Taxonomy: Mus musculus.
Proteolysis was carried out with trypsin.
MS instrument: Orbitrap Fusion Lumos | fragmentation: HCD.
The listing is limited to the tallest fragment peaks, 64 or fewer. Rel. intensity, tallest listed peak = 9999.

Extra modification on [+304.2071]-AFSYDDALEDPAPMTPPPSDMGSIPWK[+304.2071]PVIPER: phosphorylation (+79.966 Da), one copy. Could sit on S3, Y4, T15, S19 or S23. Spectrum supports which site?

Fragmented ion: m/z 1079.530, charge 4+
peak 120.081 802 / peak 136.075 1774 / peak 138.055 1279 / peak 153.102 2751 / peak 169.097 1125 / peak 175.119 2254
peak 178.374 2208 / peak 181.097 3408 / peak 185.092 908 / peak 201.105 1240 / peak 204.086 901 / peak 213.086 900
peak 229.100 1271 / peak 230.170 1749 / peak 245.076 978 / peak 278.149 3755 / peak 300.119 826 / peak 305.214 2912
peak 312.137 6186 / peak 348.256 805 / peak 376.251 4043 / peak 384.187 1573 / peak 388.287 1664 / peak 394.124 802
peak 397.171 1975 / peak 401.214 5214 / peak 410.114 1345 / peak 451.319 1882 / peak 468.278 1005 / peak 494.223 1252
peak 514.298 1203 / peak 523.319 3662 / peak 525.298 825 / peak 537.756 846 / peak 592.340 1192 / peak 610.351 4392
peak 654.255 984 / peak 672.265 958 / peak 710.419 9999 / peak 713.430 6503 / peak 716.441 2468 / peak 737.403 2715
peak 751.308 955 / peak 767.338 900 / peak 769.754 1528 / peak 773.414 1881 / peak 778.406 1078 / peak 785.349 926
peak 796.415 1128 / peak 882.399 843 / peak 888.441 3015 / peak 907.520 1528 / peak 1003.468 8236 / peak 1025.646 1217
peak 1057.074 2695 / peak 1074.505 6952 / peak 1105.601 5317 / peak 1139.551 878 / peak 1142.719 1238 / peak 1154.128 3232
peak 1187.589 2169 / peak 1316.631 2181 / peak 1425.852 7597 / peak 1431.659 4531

Site: T15. Peptide: [+304.2071]-AFSYDDALEDPAPMT[+79.9663]PPPSDMGSIPWK[+304.2071]PVIPER. Ion evidence (y17^3 at 737.403, y17^2 at 1105.601 and y18^2 at 1154.128) fits T15, not S19. T15, not S23, is consistent with y17^3 at 737.403, y17^2 at 1105.601 and y18^2 at 1154.128. The modification must be on T15, not on Y4, to fit b6 at 1003.468, b7 at 1074.505 and b10 at 1431.659.

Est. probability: 0.99
Ion assignments: 120.081 -> F immonium; 136.075 -> Y immonium; 169.097 -> int PA; 175.119 -> y1; 185.092 -> int PS; 201.105 -> int PM-CO; 213.086 -> int DP; 229.100 -> int PM; 245.076 -> int ED; 300.119 -> int PSD; 305.214 -> cleaved tag; 348.256 -> a1; 376.251 -> b1; 384.187 -> y3-NH3; 394.124 -> int YDD; 397.171 -> int PPSD; 401.214 -> y3; 410.114 -> int PMT[+79.9663]; 494.223 -> int PPPSD; 514.298 -> y4; 523.319 -> b2; 592.340 -> b3-H2O; 610.351 -> b3; 710.419 -> y6; 713.430 -> y9^2; 716.441 -> int PWK[+304.2071]; 737.403 -> y17^3; 769.754 -> y18^3; 773.414 -> b4; 888.441 -> b5; 907.520 -> y13^2; 1003.468 -> b6; 1025.646 -> int PWK[+304.2071]PVI; 1057.074 -> y16^2; 1074.505 -> b7; 1105.601 -> y17^2; 1142.719 -> y7; 1154.128 -> y18^2; 1187.589 -> b8; 1316.631 -> b9; 1425.852 -> y9; 1431.659 -> b10